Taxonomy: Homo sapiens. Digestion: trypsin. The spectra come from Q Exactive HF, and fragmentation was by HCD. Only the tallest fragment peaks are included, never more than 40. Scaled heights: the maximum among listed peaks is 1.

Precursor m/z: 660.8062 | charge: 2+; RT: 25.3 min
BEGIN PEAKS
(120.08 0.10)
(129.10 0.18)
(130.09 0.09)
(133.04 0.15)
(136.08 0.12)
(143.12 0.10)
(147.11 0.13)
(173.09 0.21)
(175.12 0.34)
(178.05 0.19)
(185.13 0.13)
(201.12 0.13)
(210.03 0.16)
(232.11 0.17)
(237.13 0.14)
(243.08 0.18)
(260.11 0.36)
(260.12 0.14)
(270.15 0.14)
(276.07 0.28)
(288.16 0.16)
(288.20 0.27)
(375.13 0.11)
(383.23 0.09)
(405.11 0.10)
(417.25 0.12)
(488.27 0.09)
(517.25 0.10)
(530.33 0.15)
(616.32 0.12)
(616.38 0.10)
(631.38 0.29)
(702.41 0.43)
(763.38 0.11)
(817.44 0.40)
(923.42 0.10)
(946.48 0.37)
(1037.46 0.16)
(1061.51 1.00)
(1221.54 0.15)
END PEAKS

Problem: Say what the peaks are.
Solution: y1 +R at 175.12, y2 +L at 288.20, y3 +E at 417.25, y4 +L at 530.33, y5 +T at 631.38, y6 +A at 702.41, y7 +D at 817.44, y8 +E at 946.48, y9 +D at 1061.51, y10 +C[+57.0215] at 1221.54, b2 +VC[+57.0215] at 260.11, b3 +D at 375.13, a2 at 232.11, AT internal at 173.09, C[+57.0215]D internal at 276.07, C[+57.0215]DE internal at 405.11, immonium C(cam) at 133.04

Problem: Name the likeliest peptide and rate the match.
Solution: {"VC[+57.0215]DEDATLELR": 0.99}